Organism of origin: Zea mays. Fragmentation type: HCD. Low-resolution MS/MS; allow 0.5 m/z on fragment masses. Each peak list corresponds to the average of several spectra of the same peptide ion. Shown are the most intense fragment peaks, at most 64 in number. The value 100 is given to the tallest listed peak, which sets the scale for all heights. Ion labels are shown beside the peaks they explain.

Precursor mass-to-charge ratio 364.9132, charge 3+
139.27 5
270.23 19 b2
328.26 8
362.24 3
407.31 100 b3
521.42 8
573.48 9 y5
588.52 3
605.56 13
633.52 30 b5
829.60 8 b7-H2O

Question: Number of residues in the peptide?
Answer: 9 amino acid residues.

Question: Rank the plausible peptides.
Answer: RLHLLLTVK 0.99

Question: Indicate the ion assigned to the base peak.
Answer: That peak, m/z 407.31, is b3: the first 3 residues (RLH), charge 1+.

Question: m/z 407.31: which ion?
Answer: The ion at m/z 407.31 is b3, corresponding to the first 3 residues (RLH), charge 1+.